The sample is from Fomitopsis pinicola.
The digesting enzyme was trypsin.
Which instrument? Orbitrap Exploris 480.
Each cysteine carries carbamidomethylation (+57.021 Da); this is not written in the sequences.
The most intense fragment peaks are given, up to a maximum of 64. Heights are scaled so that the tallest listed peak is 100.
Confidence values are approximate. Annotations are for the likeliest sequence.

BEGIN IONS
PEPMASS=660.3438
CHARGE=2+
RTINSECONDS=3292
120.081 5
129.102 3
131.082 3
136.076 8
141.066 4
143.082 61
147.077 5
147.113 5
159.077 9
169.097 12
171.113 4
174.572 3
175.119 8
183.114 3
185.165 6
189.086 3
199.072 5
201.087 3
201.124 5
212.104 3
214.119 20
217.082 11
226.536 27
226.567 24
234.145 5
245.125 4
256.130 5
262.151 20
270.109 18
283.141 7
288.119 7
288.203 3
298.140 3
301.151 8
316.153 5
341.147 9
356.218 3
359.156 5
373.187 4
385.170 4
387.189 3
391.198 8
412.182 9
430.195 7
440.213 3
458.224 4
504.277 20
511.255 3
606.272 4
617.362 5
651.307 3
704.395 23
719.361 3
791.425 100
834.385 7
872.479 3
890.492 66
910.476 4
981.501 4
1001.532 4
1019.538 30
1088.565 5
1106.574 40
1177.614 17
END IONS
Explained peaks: {"175.119": "y1", "262.151": "y2", "391.198": "y3", "504.277": "y4", "617.362": "y5", "704.395": "y6", "791.425": "y7", "890.492": "y8", "1019.538": "y9", "1106.574": "y10", "1177.614": "y11", "143.082": "b2", "214.119": "b3", "301.151": "b4", "430.195": "b5", "245.125": "y2-NH3", "373.187": "y3-H2O", "872.479": "y8-H2O", "1001.532": "y9-H2O", "1088.565": "y10-H2O", "283.141": "b4-H2O", "412.182": "b5-H2O", "511.255": "b6-H2O", "131.082": "internal AS-CO", "141.066": "internal AS-H2O", "159.077": "internal AS", "183.114": "internal SI-H2O", "189.086": "internal SE-CO", "199.072": "internal SE-H2O", "201.124": "internal SI", "217.082": "internal SE", "270.109": "internal ASE-H2O", "288.119": "internal ASE", "298.140": "internal SEV-H2O", "316.153": "internal SEV", "356.218": "internal ILE", "359.156": "internal AASE", "387.189": "internal ASEV"}
Interpretation: AAASEVSSILESR
Match confidence: 0.99
Modifications: none | Formula: C54H94N16O22 | Theoretical neutral mass: 1318.6729 Da | Precursor error: +0.1 ppm | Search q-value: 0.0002 | Precursor neutral mass: 1318.673 Da | Residues whose order the peaks leave open: none